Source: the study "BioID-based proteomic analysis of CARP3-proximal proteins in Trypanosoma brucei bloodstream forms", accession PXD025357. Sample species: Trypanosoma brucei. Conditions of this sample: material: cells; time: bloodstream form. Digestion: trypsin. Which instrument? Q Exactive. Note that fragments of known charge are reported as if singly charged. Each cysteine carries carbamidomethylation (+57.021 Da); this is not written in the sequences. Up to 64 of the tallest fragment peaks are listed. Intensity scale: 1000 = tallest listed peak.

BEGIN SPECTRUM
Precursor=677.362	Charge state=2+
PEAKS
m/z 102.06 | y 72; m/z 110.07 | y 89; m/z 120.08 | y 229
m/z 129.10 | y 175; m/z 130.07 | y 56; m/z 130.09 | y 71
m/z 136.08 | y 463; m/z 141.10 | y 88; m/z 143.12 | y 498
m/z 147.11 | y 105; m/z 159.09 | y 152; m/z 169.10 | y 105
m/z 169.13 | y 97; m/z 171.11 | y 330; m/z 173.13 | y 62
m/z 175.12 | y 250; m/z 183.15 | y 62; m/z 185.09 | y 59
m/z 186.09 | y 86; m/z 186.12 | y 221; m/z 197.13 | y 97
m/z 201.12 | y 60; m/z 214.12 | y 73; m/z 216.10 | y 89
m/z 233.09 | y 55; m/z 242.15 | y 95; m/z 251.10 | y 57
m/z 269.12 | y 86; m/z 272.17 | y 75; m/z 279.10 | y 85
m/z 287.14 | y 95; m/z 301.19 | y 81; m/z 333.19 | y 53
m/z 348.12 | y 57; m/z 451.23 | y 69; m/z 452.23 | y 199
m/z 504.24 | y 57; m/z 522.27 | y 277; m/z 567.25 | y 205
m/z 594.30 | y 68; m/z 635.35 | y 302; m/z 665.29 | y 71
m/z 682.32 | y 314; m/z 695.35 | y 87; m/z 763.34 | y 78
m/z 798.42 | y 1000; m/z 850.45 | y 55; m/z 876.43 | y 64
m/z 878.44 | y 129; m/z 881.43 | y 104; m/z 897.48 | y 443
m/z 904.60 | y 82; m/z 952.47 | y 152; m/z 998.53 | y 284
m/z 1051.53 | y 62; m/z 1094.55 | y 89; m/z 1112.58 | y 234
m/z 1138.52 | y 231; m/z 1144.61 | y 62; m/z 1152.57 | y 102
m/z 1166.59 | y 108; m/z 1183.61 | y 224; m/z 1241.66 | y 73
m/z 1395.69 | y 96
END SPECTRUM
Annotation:
y1: 175.12
y3: 451.23
y4: 522.27
y5: 635.35
y6: 798.42
y7: 897.48
y8: 998.53
y9: 1112.58
y10: 1183.61
b2: 171.11
b3: 242.15
y2-NH3: 287.14
y10-NH3: 1166.59
a2: 143.12
internal-TV-CO: 173.13
internal-AN: 186.09
internal-TV: 201.12
internal-NT: 216.10
immonium E: 102.06
immonium F: 120.08
immonium Y: 136.08
First choice: GIANTVYIAFER
Confidence: 99%
Other possibilities: -
Formula: C62H96N16O18; Explained intensity: 55%; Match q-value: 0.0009; From protein: Sodium stibogluconate resistance protein (Tb07.27E10.660, Q57ZF5); Residues: 224-235; Organism: Trypanosoma brucei; Neutral mass: 1352.709 Da